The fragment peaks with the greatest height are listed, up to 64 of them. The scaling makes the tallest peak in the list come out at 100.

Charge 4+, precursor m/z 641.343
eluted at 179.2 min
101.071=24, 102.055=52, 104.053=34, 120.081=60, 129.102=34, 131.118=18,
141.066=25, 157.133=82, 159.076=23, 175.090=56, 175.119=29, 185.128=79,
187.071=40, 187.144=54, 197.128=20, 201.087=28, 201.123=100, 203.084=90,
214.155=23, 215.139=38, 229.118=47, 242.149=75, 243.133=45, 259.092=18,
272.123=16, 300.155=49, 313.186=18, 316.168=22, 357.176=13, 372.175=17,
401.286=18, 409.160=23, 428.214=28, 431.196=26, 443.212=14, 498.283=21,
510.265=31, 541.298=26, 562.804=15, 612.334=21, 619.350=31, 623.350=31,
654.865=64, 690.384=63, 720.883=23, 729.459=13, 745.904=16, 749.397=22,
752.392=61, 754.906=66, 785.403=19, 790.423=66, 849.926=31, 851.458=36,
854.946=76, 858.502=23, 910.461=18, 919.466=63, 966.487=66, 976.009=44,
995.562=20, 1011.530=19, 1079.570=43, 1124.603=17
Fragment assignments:
  175.119 y1 +R
  401.286 y3 +IL
  729.459 y6 +EAK
  858.502 y7 +E
  995.562 y8 +H
  498.283 y8^2
  1124.603 y9 +E
  562.804 y9^2
  619.350 y10^2 +L
  654.865 y11^2 +A
  690.384 y12^2 +A
  754.906 y13^2 +E
  790.423 y14^2 +A
  854.946 y15^2 +E
  919.466 y16^2 +E
  976.009 y17^2 +L
  1011.530 y18^2 +A
  187.071 b2 +AD
  300.155 b3 +I
  428.214 b4 +Q
  541.298 b5 +L
  612.334 b6 +A
  745.904 y13-H2O^2
  910.461 y16-H2O^2
  159.076 a2
  272.123 int. AEA
  313.186 int. QLA
  357.176 int. DIQ
  372.175 int. LEE
  443.212 int. ALEE
  101.071 imm. Q
  102.055 imm. E
Proposed peptide: ADIQLALEEAEAALEHEEAKILR
Estimated confidence: near certain, 99%
PTMs: none; Chemical formula: C111H184N30O39; Cleavages seen: 18 of 22; From protein: Myosin-3 (MYH3, P11055); Location: 1539-1561; Taxon: Homo sapiens; Residues the ladder does not order: A1-D2, E18-K20

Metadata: The sample was prepared from Homo sapiens. The sample: method: strong cation exchange fractionation; extract: strong cation exchange peptide fraction; fraction: SCX fraction 5. The proteins underwent trypsin digestion. Fragmentation technique: HCD.